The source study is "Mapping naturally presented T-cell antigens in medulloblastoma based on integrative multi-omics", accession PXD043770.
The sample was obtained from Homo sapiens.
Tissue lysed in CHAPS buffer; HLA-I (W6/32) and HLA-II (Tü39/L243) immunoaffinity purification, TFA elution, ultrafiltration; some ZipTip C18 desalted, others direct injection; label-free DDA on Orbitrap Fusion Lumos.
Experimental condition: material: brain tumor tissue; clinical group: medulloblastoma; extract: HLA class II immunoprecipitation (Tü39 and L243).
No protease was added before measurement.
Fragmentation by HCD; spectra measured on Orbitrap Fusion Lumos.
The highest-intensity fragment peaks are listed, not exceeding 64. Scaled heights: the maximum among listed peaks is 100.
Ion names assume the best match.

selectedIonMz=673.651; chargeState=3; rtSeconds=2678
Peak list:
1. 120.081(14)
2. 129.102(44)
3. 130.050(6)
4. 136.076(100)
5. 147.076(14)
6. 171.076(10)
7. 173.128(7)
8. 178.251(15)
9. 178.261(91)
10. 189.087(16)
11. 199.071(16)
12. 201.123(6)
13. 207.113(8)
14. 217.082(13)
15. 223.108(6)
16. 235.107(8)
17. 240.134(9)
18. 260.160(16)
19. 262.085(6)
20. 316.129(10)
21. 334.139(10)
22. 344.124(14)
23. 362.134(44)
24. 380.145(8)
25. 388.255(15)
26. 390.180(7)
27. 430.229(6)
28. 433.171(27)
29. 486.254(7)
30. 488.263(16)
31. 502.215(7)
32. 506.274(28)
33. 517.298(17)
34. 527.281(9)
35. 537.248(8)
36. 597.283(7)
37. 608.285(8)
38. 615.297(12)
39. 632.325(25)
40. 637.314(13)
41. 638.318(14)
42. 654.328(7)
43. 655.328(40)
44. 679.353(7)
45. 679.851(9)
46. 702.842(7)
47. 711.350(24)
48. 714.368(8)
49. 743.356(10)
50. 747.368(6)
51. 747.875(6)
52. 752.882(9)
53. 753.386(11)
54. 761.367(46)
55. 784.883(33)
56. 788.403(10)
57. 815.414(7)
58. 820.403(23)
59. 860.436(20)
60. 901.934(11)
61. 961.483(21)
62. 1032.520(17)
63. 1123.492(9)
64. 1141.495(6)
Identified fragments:
147.08 y1 +Q
260.16 y2 +L
388.26 y3 +K
517.30 y4 +E
632.33 y5 +D
761.37 y6 +E
860.44 y7 +V
961.48 y8 +T
1032.52 y9 +A
654.33 y11++ +M(ox)K
711.35 y12++ +N
784.88 y13++ +F
820.40 y14++ +A
901.93 y15++ +Y
217.08 b2 +ES
380.15 b3 +Y
130.05 y1-NH3
615.30 y5-NH3
743.36 y6-H2O
679.35 y12-CH4SO++
702.84 y12-NH3++
752.88 y13-CH4SO++
788.40 y14-CH4SO++
199.07 b2-H2O
362.13 b3-H2O
433.17 b4-H2O
1141.50 b10-H2O
189.09 a2
173.13 internal TV-CO
201.12 internal TV
207.11 internal YA-CO
235.11 internal YA
262.09 internal NM(ox)
390.18 internal NM(ox)K
486.25 internal DEKL
502.22 internal EDEK
537.25 internal FNM(ox)K
120.08 Imm-F
136.08 Imm-Y
679.85 y12-CH4SO++ isotope
753.39 y13-CH4SO++ isotope
Interpretation: ESYAFNM(ox)KATVEDEKLQ
Confidence: 99%
Mods: oxidation on M7
Elemental formula: C87H135N21O32S
Theoretical neutral mass: 2017.9303 Da
Backbone bonds with an ion: 14 of 16
Taxon: Homo sapiens